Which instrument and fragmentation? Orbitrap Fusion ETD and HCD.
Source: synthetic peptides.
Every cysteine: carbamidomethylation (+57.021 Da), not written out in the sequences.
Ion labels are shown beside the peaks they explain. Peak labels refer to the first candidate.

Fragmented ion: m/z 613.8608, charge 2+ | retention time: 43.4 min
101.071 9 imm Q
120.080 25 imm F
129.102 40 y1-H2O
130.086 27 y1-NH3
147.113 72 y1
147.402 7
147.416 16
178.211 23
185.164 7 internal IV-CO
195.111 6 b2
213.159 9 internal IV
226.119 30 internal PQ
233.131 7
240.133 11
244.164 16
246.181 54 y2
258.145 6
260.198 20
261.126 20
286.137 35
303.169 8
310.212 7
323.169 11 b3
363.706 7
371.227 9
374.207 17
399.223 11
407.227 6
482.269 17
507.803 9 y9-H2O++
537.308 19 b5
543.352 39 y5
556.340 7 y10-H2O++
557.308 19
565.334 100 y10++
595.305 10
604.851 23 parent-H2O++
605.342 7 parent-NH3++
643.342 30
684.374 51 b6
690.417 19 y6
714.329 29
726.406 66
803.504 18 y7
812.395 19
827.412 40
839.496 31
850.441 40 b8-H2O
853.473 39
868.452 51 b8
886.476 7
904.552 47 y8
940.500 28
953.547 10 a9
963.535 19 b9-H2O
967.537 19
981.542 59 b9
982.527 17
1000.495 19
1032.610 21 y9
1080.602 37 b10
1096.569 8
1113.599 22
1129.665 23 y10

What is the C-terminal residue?
The residue is lysine (K).

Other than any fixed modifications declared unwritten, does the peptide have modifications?
Negative.

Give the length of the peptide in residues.
It has 11 residues.

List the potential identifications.
PPQTLFPSIVK (prob. 0.99)

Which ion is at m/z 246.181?
The m/z 246.181 peak is y2, meaning the last 2 residues (VK), charge 1+.